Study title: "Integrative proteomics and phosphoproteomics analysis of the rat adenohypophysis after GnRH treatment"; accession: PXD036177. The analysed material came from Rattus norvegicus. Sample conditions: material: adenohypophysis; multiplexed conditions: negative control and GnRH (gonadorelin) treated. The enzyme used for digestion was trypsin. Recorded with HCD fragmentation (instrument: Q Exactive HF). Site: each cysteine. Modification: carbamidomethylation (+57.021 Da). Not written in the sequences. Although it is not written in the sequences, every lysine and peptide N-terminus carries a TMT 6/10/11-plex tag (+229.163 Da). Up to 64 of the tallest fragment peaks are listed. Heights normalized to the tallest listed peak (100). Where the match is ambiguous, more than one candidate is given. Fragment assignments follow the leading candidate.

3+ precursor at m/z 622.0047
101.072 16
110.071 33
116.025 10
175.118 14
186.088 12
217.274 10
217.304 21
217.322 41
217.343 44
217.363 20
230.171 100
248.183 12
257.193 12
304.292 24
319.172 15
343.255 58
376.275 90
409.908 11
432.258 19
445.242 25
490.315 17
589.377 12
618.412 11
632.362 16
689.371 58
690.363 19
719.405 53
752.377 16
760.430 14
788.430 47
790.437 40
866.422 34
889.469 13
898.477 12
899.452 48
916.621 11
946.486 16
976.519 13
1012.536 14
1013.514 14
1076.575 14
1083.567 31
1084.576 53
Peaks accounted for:
mz,ion
101.072,Imm-Q
175.118,y1
230.171,tag ion
319.172,y3
432.258,y4
445.242,y14³⁺
632.362,y6
689.371,b5
719.405,y7
788.430,b6
790.437,y8
889.469,b7
946.486,b8
1076.575,y11
Call: TEATGVTGQASSLLSGR
P(correct): 99%
PTMs: only the fixed ones; Precursor mass error: +1.2 ppm; Matched intensity: 38%; Measured neutral mass: 1862.992 Da; Order not shown by the fragments: T1-A3, T4-G5, S12-L13, S15-G16